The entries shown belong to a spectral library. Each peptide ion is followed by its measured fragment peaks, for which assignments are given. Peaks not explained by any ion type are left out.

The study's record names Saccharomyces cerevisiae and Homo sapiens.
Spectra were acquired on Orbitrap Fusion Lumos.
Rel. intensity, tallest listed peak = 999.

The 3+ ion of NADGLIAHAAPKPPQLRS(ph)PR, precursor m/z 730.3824
158.093 369 a2
175.119 202 y1
186.088 266 b2
226.156 197 int PK
240.135 206 int AAP
272.173 999 y2
358.136 143 b4
443.227 191 a5
466.777 189 y8-H3PO4++
471.221 162 b5
515.765 324 y8++
614.870 206 y11-H3PO4++
628.843 148 b13++
630.349 140 y17+++
663.860 150 y11++
697.725 755 prec-H3PO4+++
718.917 296 y13-H3PO4++
754.437 357 y14-H3PO4++
767.906 246 y13++
803.425 322 y14++
810.977 348 y15-H3PO4++
859.968 133 y15++
860.469 209 y15++ M+1
863.439 160 b9
896.032 243 y17-H3PO4++
910.503 503 b18-H3PO4++
934.476 326 b10
953.546 231 y18-H3PO4++
954.047 358 y18-H3PO4++ M+1
1002.531 218 y18++
Estimated confidence: firm

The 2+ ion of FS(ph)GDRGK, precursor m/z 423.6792
112.087 92 imm R-NH3
120.081 699 imm F
129.102 440 y1-H2O
130.087 101 y1-NH3
147.113 134 y1
186.124 49 y2-H2O
204.135 326 y2
301.158 122 y6-H3PO4++
374.692 999 prec-H3PO4++
545.249 364 b5-H3PO4
601.307 403 y6-H3PO4
602.269 158 b6-H3PO4
Estimated confidence: good